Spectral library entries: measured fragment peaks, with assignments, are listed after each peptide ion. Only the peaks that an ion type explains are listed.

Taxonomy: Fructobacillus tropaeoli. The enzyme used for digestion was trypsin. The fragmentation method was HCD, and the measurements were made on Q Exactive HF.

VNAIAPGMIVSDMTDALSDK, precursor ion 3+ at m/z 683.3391
productMz: 86.097, intensity: 100, ion: immonium L/I
productMz: 72.081, intensity: 93, ion: immonium V
productMz: 104.053, intensity: 29, ion: immonium M
productMz: 285.155, intensity: 23, ion: b3
productMz: 214.118, intensity: 21, ion: b2
productMz: 349.171, intensity: 16, ion: y3
productMz: 286.123, intensity: 12, ion: internal PGM
productMz: 399.204, intensity: 11, ion: internal PGMI
productMz: 533.293, intensity: 7, ion: y5
productMz: 469.276, intensity: 7, ion: b5
productMz: 70.066, intensity: 6, ion: immonium P
productMz: 462.256, intensity: 6, ion: y4
productMz: 353.220, intensity: 6, ion: internal AIAP
productMz: 147.112, intensity: 6, ion: y1
productMz: 155.081, intensity: 6, ion: internal PG
productMz: 262.140, intensity: 5, ion: y2
productMz: 185.165, intensity: 5, ion: internal IV-CO
productMz: 299.170, intensity: 5, ion: internal NAI
productMz: 754.393, intensity: 5, ion: b8
productMz: 623.350, intensity: 5, ion: b7
productMz: 169.097, intensity: 5, ion: internal AP
productMz: 498.274, intensity: 5, ion: internal PGMIV
productMz: 749.366, intensity: 5, ion: y7
productMz: 185.128, intensity: 4, ion: internal AI
productMz: 648.319, intensity: 4, ion: y6
productMz: 398.241, intensity: 4, ion: b4
productMz: 197.092, intensity: 4, ion: b2-NH3
productMz: 129.102, intensity: 4, ion: y1-H2O
productMz: 187.107, intensity: 3, ion: internal VS
productMz: 186.087, intensity: 3, ion: internal NA
productMz: 159.113, intensity: 3, ion: internal VS-CO
productMz: 203.066, intensity: 3, ion: internal SD
productMz: 357.161, intensity: 3, ion: internal APGM
productMz: 213.159, intensity: 3, ion: internal IV
productMz: 186.122, intensity: 3, ion: a2
productMz: 302.132, intensity: 2, ion: internal VSD
productMz: 226.119, intensity: 2, ion: internal APG
productMz: 157.133, intensity: 2, ion: internal AI-CO
productMz: 288.119, intensity: 2, ion: internal TDA
productMz: 130.086, intensity: 2, ion: y1-NH3
productMz: 452.253, intensity: 2, ion: b5-NH3
productMz: 84.081, intensity: 2, ion: immonium K-NH3
productMz: 441.283, intensity: 2, ion: a5
productMz: 737.362, intensity: 2, ion: b8-NH3
productMz: 74.061, intensity: 2, ion: y1++
productMz: 284.124, intensity: 2, ion: internal VSD-H2O
ID confidence: 99%

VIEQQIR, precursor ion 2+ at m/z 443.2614
productMz: 86.097, intensity: 100, ion: immonium L/I
productMz: 185.165, intensity: 77, ion: a2
productMz: 72.081, intensity: 60, ion: immonium V
productMz: 673.362, intensity: 40, ion: y5
productMz: 175.119, intensity: 16, ion: y1
productMz: 544.320, intensity: 16, ion: y4
productMz: 213.159, intensity: 13, ion: b2
productMz: 416.261, intensity: 6, ion: y3
productMz: 288.202, intensity: 5, ion: y2
productMz: 84.045, intensity: 5, ion: immonium E-H2O
productMz: 101.071, intensity: 4, ion: immonium Q
productMz: 786.447, intensity: 4, ion: y6
productMz: 158.092, intensity: 4, ion: y1-NH3
productMz: 240.097, intensity: 4, ion: internal EQ-H2O
productMz: 368.154, intensity: 4, ion: internal EQQ-H2O
productMz: 655.349, intensity: 4, ion: y5-H2O
productMz: 215.137, intensity: 3, ion: internal IE-CO
productMz: 243.134, intensity: 3, ion: internal IE
productMz: 102.055, intensity: 3, ion: immonium E
productMz: 399.236, intensity: 2, ion: y3-NH3
productMz: 527.296, intensity: 2, ion: y4-NH3
productMz: 386.167, intensity: 2, ion: internal EQQ
productMz: 271.176, intensity: 1, ion: y2-NH3
productMz: 112.087, intensity: 1, ion: immonium R-NH3
productMz: 258.107, intensity: 1, ion: internal EQ
ID confidence: 99%